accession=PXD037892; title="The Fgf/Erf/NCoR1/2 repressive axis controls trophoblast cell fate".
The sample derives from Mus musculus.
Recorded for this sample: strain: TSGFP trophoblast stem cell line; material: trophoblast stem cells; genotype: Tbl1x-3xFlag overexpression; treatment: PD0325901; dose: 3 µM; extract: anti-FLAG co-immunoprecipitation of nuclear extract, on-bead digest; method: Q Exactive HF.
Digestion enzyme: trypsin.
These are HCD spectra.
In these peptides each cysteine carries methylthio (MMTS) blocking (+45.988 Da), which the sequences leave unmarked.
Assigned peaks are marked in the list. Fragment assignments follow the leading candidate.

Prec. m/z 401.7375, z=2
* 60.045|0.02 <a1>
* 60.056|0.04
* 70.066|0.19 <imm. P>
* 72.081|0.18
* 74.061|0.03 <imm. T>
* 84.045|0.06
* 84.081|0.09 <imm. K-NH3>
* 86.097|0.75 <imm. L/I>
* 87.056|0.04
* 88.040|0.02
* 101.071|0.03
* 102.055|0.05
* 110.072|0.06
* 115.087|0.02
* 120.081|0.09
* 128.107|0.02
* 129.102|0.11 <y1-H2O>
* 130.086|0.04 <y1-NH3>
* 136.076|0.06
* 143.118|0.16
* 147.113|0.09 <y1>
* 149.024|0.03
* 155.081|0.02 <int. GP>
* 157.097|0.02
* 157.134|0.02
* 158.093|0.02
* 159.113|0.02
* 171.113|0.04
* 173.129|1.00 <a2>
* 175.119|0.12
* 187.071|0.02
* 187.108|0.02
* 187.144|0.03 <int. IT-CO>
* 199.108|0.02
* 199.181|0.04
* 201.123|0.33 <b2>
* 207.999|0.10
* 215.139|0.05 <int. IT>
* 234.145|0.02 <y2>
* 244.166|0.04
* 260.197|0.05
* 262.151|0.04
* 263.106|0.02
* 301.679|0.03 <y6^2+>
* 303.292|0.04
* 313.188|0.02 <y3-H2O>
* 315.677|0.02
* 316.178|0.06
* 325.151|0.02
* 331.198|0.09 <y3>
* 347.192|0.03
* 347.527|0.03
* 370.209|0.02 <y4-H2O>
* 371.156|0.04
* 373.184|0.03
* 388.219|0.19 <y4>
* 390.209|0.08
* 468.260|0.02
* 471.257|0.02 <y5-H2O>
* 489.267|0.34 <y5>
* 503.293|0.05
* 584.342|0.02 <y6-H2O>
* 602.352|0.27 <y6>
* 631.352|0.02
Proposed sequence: SLITGPSK (prob. 99%)
Chemical formula: C35H63N9O12
Intensity explained: 67%
Residues whose order the peaks leave open: S1-L2